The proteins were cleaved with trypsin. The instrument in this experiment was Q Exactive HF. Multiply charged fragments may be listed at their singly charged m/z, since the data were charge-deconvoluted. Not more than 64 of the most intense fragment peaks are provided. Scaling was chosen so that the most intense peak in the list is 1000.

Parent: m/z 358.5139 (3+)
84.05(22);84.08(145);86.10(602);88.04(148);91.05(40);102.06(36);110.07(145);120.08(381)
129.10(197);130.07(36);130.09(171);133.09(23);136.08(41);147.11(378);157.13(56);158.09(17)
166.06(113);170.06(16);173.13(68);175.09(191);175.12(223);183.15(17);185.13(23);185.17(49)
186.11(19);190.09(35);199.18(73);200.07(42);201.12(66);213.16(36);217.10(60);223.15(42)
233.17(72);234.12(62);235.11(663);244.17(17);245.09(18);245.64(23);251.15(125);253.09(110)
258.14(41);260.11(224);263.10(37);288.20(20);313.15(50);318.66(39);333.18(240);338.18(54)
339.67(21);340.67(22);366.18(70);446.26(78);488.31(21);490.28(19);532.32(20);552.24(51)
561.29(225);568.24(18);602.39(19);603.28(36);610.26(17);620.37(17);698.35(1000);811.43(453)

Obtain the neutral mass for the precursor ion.
A neutral mass of 1072.520 Da follows from (m/z − 1.00728) × 3.

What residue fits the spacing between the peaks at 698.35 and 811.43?
For a gap of 113.08, the match is leucine or isoleucine (L/I), with residue mass 113.08.

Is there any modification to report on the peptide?
No modification to report.

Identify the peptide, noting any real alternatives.
DFIHDIGEK
Posterior probability: 99%

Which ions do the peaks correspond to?
84.05 -> Imm-E-H2O, 84.08 -> Imm-K-NH3, 86.10 -> Imm-L/I, 88.04 -> a1, 102.06 -> Imm-E, 110.07 -> Imm-H, 120.08 -> Imm-F, 129.10 -> y1-H2O, 130.09 -> y1-NH3, 147.11 -> y1, 223.15 -> int(IH-CO), 235.11 -> a2, 245.09 -> b2-H2O, 251.15 -> int(IH), 253.09 -> int(HD), 258.14 -> y2-H2O, 263.10 -> b2, 333.18 -> y3, 340.67 -> y6-H2O++, 366.18 -> int(IHD), 446.26 -> y4, 561.29 -> y5, 610.26 -> b5-H2O, 698.35 -> y6, 811.43 -> y7